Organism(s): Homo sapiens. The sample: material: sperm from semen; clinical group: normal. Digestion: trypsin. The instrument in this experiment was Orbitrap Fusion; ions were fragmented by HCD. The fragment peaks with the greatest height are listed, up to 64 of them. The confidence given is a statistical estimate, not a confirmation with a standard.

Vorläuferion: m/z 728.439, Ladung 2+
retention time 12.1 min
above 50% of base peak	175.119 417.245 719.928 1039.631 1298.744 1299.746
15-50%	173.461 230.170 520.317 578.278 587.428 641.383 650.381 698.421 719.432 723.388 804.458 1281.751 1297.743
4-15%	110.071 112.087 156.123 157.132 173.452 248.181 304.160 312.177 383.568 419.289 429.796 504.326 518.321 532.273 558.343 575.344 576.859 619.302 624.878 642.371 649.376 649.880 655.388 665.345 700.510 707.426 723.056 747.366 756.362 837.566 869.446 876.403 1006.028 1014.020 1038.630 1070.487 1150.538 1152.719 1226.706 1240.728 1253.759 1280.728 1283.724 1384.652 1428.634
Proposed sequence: (tmt)-K(tmt)LHSDLER, confident, 99%
Theoretical neutral mass: 1454.8611 Da
Bonds covered: 7 of 7
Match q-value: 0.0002
Measured neutral mass: 1454.863 Da
Annotation:
* 110.071 = H immonium
* 112.087 = R-NH3 immonium
* 175.119 = y1
* 230.170 = tag ion
* 304.160 = y2
* 417.245 = y3
* 520.317 = b5^2
* 532.273 = y4
* 576.859 = b6^2
* 587.428 = b1
* 619.302 = y5
* 641.383 = b7^2
* 700.510 = b2
* 719.432 = prec-H2O^2
* 719.928 = prec-NH3^2
* 756.362 = y6
* 837.566 = b3
* 869.446 = y7
* 1039.631 = b5
* 1152.719 = b6
* 1253.759 = a7
* 1281.751 = b7